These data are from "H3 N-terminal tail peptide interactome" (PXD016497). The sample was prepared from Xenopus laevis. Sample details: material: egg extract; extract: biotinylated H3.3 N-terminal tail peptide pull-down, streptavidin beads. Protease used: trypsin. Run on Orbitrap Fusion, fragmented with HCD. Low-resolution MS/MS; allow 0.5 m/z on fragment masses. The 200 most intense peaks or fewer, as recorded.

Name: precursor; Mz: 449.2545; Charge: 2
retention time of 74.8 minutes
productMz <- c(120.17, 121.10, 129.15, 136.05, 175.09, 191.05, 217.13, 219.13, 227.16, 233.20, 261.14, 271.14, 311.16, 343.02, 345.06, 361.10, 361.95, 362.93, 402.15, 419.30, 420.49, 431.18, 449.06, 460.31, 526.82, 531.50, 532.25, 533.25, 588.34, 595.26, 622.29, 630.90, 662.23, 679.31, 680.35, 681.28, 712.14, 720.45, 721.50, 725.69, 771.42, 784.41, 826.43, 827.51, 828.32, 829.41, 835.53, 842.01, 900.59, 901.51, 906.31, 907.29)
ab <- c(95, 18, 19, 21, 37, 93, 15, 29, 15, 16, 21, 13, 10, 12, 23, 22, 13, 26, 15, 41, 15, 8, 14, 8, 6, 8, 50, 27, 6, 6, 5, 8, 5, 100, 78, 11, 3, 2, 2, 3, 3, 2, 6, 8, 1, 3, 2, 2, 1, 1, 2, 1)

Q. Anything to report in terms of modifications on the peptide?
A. None to report.

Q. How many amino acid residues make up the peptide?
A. It contains 7 residues.

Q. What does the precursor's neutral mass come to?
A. 896.494 Da, which is the difference m/z − 1.00728 multiplied by 2.

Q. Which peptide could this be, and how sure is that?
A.
1. AFFLMLR [0.99]

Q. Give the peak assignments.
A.
175.09: y1 +R
419.30: y3 +ML
532.25: y4 +L
679.31: y5 +F
826.43: y6 +F
219.13: b2 +AF
271.14: y2-NH3
402.15: y3-NH3
662.23: y5-NH3
191.05: a2
120.17: F immonium
420.49: y3 iso1